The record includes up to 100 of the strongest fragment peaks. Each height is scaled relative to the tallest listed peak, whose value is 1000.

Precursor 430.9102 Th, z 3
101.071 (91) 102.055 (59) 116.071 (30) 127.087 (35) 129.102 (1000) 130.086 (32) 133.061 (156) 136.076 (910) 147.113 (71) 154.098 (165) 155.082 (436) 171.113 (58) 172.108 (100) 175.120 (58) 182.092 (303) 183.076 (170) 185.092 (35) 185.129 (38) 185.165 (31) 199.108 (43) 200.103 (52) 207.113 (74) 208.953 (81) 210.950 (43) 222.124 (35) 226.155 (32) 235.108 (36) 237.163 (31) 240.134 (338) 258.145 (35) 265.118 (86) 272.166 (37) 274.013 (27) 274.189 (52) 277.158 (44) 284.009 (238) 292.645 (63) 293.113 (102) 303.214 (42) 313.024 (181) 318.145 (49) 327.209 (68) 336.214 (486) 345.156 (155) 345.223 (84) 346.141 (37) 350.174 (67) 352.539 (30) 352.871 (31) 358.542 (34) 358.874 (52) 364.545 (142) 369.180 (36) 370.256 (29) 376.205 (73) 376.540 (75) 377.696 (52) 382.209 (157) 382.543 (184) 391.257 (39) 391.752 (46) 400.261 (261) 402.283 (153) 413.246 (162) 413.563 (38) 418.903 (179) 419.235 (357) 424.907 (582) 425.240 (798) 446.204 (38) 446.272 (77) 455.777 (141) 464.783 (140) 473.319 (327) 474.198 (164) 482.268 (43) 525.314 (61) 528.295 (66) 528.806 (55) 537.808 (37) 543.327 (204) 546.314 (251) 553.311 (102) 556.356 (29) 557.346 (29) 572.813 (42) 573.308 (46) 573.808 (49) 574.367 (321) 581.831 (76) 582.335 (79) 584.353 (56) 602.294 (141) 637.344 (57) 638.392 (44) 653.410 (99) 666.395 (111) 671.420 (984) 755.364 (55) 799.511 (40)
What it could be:
#1 QAYEKPTAVRK (0.99)
PTMs: none | Elemental formula: C57H95N17O17 | Calculated monoisotopic mass: 1289.7092 Da | Precursor error: -0.3 ppm | Intensity explained: 68% | Backbone bonds with an ion: 10 of 10 | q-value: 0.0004 | Protein match: Small ribosomal subunit protein bS21A (rpsU1, Q2STR0) | Location: 36-46 | Residues the ladder does not order: none
Annotated peaks: 129.10 y1-H2O, 671.42 y6, 136.08 imm. Y, 425.24 prec-H2O^3+ 13C, 424.91 prec-H2O^3+, 336.21 y6^2+, 240.13 internal-EK-H2O, 473.32 y4, 574.37 y5, 182.09 b2-H2O, 400.26 y7^2+, 546.31 y9^2+, 183.08 b2-NH3, 474.20 b4-H2O, 345.16 b3-H2O, 402.28 y3, 364.55 y9^3+, 602.29 b5-H2O, 455.78 y8-H2O^2+, 464.78 y8^2+, 293.11 internal-YE, 172.11 a2, 653.41 y6-H2O, 101.07 a1, 265.12 internal-YE-CO, 582.34 y10^2+ 13C, 581.83 y10^2+, 207.11 internal-AY-CO, 147.11 y1, 327.21 y6-H2O^2+, 350.17 b6-H2O^2+, 525.31 internal-PTAVR, 102.06 imm. E, 171.11 internal-AV, 200.10 b2, 391.75 y7-NH3^2+, 199.11 internal-PT, 303.21 y2, 572.81 b10^2+, 799.51 y7, 391.26 y7-H2O^2+, 346.14 b3-NH3, 235.11 internal-AY, 258.15 internal-EK, 130.09 y1-NH3, 226.16 internal-KP, 237.16 y4^2+, 556.36 y5-H2O, 557.35 y5-NH3

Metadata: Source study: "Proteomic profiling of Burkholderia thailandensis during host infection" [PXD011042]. Species listed for the study: Homo sapiens and Burkholderia thailandensis. Experimental condition: extract: total lysate (input); fraction: gel band 10. The enzyme used for digestion was trypsin. Mass spectrometer: Q Exactive.